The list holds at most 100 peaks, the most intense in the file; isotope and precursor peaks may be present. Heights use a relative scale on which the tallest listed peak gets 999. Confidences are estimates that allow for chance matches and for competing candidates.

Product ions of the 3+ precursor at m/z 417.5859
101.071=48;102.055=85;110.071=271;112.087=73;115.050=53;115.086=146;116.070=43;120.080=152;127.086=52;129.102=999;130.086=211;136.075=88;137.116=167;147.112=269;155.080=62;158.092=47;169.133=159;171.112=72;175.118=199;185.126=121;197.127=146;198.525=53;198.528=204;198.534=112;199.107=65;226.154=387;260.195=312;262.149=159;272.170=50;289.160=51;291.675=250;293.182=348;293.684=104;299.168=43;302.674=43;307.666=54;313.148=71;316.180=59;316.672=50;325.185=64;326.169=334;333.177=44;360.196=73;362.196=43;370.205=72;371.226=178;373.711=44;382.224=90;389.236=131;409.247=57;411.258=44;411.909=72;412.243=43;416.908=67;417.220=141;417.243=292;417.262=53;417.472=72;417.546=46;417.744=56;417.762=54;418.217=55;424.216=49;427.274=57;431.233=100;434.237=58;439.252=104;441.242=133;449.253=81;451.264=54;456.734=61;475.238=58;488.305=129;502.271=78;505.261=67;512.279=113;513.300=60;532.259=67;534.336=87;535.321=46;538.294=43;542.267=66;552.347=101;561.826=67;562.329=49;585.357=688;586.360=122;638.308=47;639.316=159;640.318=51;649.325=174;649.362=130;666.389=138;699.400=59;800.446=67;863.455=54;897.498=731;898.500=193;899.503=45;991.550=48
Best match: KPKPTNPVEIK 99%
Modifications: none
Precursor error: -2.8 ppm
Intensity explained: 56%
Cleavages seen: 10 of 10
Protein: MYND-type zinc finger-containing chromatin reader ZMYND8 (ZMYND8, Q9ULU4)
Protein positions: 635-645
Precursor neutral mass: 1249.736 Da
Ions assigned: 147.112 [y1 +K], 260.195 [y2 +I], 389.236 [y3 +E], 488.305 [y4 +V], 585.357 [y5 +P], 293.182 [y5++], 699.400 [y6 +N], 800.446 [y7 +T], 897.498 [y8 +P], 449.253 [y8++], 513.300 [y9++ +K], 561.826 [y10++ +P], 226.154 [b2 +KP], 552.347 [b5 +KPT], 666.389 [b6 +N], 382.224 [b7++ +P], 991.550 [b9 +VE], 129.102 [y1-H2O], 130.086 [y1-NH3], 371.226 [y3-H2O], 534.336 [b5-H2O], 535.321 [b5-NH3], 649.362 [b6-NH3], 325.185 [b6-NH3++], 373.711 [b7-NH3++], 411.909 [parent-NH3+++], 313.148 [int(PTN)], 326.169 [int(PVE)], 439.252 [int(PVEI)], 441.242 [int(KPTN)], 538.294 [int(PKPTN)], 638.308 [int(PTNPVE)], 102.055 [immonium E], 293.684 [y5++ M+1], 412.243 [parent-NH3+++ M+1], 562.329 [y10++ M+1], 586.360 [y5 M+1], 898.500 [y8 M+1], 899.503 [y8 M+2]

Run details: Sample from Homo sapiens. Experimental condition: strain: HEK293; material: cells; method: SILAC labelling; fraction: 07. The sample was digested using trypsin. Fragmentation mode: HCD.